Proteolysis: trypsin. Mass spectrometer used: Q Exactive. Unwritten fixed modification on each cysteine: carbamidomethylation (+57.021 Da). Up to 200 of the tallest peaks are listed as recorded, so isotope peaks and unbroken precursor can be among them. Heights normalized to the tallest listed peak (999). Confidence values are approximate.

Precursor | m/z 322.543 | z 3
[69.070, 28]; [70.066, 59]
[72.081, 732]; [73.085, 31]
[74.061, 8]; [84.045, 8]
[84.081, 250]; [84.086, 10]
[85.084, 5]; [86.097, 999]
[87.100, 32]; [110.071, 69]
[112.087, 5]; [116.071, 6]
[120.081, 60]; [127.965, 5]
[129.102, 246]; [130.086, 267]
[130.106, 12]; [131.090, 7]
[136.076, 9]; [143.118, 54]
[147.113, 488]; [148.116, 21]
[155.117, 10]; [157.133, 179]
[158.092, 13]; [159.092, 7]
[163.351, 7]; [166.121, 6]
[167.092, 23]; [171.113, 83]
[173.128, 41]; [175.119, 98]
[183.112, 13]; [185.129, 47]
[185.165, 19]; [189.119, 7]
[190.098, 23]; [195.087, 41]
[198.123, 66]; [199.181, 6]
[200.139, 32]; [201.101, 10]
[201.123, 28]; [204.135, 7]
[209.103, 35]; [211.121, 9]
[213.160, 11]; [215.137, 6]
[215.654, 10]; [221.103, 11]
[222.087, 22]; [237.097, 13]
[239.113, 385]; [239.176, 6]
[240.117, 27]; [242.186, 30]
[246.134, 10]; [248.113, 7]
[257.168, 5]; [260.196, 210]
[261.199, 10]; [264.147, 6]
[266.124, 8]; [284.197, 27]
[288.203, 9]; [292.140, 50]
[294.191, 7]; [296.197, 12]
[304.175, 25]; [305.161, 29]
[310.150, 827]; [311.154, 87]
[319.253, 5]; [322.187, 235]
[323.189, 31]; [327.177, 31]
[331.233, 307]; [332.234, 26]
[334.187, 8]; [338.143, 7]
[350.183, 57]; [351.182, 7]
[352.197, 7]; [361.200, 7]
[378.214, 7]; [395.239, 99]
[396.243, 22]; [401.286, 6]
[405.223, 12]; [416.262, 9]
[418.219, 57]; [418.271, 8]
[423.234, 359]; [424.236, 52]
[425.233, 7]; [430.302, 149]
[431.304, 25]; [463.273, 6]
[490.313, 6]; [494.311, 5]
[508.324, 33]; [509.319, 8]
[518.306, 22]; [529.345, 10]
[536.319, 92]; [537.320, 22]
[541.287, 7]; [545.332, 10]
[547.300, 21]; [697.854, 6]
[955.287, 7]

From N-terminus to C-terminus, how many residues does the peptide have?
Length: 9 residues.

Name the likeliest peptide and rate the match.
THAILVALK
Confidence in the match: very strong

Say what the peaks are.
immonium L/I (86.097), b3 (310.150), immonium V (72.081), y1 (147.113), b2 (239.113), b4 (423.234), y3 (331.233), y1-NH3 (130.086), immonium K-NH3 (84.081), y1-H2O (129.102), internal-HAI (322.187), y2 (260.196), internal-AI-CO (157.133), y4 (430.302), a4 (395.239), b5 (536.319), b3 iso1 (311.154), internal-VA (171.113), immonium H (110.071), internal-VA-CO (143.118), b4 iso1 (424.236), b3-H2O (292.140), internal-AI (185.129), internal-HA (209.103), a5 (508.324), immonium L/I iso1 (87.100), internal-HAI iso1 (323.189), immonium V iso1 (73.085), y2-H2O (242.186), internal-LVA (284.197), b2 iso1 (240.117), y3 iso1 (332.234), y4 iso1 (431.304), b5-H2O (518.306), b5 iso1 (537.320), a4 iso1 (396.243), y1 iso1 (148.116), internal-LV-CO (185.165), y1-H2O iso1 (130.106), b4-H2O (405.223), internal-LV (213.160), b2-H2O (221.103), y4(2+) (215.654), y2 iso1 (261.199), a2 (211.121), y1(2+) (74.061), y1-NH3 iso1 (131.090), y3(2+) (166.121), immonium K-NH3 iso1 (85.084)

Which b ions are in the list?
b2, b3, b4 and b5.